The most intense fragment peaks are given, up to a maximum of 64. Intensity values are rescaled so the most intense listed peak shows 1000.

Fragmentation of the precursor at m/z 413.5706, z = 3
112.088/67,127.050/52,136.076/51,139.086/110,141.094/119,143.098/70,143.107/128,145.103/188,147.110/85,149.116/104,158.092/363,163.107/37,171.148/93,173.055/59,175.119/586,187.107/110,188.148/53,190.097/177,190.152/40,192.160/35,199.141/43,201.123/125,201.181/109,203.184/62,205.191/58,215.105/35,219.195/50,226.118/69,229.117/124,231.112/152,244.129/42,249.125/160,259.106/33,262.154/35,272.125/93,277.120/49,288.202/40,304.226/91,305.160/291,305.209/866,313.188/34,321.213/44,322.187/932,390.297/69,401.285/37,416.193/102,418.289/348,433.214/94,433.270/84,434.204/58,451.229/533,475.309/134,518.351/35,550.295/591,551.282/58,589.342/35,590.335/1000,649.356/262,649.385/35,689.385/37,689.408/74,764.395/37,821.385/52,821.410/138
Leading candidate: [+304.2054]-IGDVVEFR
ID confidence: almost certain
Formula: C49[13C]7H91N14[15N]O16
Calculated monoisotopic mass: 1237.6973 Da
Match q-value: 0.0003
From protein: NADH-cytochrome b5 reductase (CYB5R1, A0ABI7XJ57)
Taxon: Felis catus
Neutral mass: 1237.690 Da
Residues whose order the peaks leave open: none
Identified fragments:
b(3): 590.335
y(2): 322.187
cleaved tag: 305.209
y(4): 550.295
y(1): 175.119
y(3): 451.229
y(1)-NH3: 158.092
b(1): 418.289
y(2)-NH3: 305.160
y(5): 649.356
y(7): 821.410
b(2): 475.309
int. VE-CO: 201.123
int. VE: 229.117
y(3)-H2O: 433.214
int. GDV: 272.125
int. VV-CO: 171.148
b(4): 689.408
a(1): 390.297
y(3)++: 226.118
imm(R-NH3): 112.088
int. GD: 173.055
y(3)-NH3: 434.204
int. VV: 199.141
y(6): 764.395

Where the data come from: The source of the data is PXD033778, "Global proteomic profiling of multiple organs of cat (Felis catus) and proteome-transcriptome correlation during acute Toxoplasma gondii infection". Sample species: Felis catus. Experimental condition: time: 7 days post-infection. The proteins underwent trypsin digestion. The instrument was TripleTOF 5600.